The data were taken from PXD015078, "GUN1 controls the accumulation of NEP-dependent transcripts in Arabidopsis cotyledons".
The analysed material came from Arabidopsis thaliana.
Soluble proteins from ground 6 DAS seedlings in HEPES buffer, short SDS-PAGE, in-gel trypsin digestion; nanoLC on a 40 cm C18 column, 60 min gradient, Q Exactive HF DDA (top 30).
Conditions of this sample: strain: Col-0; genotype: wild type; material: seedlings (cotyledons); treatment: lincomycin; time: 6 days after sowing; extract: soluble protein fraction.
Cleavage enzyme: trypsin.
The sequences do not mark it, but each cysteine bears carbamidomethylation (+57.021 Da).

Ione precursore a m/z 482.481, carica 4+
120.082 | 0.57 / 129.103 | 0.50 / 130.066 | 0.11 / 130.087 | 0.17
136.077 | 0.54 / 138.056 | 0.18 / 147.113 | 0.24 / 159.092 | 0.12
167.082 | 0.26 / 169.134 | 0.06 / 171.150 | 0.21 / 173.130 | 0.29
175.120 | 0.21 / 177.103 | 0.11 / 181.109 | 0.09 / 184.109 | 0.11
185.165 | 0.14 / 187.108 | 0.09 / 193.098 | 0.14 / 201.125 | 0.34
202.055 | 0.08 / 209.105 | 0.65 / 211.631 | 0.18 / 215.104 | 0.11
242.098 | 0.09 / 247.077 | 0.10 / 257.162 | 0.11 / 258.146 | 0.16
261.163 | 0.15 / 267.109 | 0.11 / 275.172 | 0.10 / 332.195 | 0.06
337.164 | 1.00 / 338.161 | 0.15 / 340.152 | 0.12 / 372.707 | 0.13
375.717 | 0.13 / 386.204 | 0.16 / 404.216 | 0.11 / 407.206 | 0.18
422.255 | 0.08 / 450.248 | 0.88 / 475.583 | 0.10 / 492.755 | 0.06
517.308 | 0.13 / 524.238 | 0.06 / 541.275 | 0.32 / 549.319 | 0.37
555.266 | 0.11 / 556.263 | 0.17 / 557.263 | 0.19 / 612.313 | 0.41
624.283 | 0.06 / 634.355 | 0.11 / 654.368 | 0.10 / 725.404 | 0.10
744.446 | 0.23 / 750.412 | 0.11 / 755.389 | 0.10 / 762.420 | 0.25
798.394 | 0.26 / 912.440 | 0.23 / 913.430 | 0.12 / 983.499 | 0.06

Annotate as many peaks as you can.
y(1) 147.113
y(2) 275.172
y(3) 404.216
y(4) 541.275
y(5) 612.313
y(6) 798.394
y(7) 912.440
y(10)++ 624.283
b(2) 209.105
b(3) 337.164
b(4) 450.248
b(5) 549.319
y(1)-H2O 129.103
y(1)-NH3 130.087
y(2)-H2O 257.162
y(2)-NH3 258.146
y(3)-H2O 386.204
b(10)-H2O++ 556.263
a(2) 181.109
a(4) 422.255
MD internal 247.077
HE internal 267.109
immonium Y 136.077
immonium W 159.092

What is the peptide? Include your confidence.
AHQLVMDGYNWAHEQK
ID confidence: 95%
Not ruled out: none found

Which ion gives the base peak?
That's b(3) at m/z 337.164, in other words the first 3 residues (AHQ), charge 1+.